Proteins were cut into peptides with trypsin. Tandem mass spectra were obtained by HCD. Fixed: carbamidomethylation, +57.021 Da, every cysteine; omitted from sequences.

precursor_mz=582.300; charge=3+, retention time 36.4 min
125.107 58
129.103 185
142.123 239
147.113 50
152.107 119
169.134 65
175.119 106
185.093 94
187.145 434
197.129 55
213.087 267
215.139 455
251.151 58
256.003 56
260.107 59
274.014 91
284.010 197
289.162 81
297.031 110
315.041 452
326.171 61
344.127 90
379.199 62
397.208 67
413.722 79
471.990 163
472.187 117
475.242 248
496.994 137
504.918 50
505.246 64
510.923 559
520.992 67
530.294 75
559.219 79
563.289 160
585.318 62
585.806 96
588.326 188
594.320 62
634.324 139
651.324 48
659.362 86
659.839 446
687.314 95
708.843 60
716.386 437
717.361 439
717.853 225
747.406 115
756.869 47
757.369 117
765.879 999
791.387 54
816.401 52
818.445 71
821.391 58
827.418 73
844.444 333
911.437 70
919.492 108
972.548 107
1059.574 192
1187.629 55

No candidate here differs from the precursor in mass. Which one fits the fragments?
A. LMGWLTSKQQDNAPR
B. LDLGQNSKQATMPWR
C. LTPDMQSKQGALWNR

Which one? C, LTPDMQSKQGALWNR. b and y ion matches: 2 for A, 2 for B and 16 for C.

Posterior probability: 99%
Peaks accounted for:
  175.119 y1+
  185.093 internal PD-CO
  187.145 a2+
  197.129 b2-H2O+
  213.087 internal PD
  215.139 b2+
  260.107 internal MQ
  289.162 y2+
  344.127 internal PDM
  472.187 internal PDMQ
  475.242 y3+
  510.923 y13+++
  530.294 y9++
  559.219 internal PDMQS
  585.318 y10-H2O++
  585.806 y10-NH3++
  588.326 y4+
  594.320 y10++
  651.324 y11-NH3++
  659.362 y5+
  659.839 y11++
  687.314 internal PDMQSK
  708.843 y12-NH3++
  716.386 y6+
  756.869 y13-H2O++
  757.369 y13-NH3++
  765.879 y13++
  816.401 y14++
  827.418 y7-NH3+
  844.444 y7+
  972.548 y8+
  1059.574 y9+
  1187.629 y10+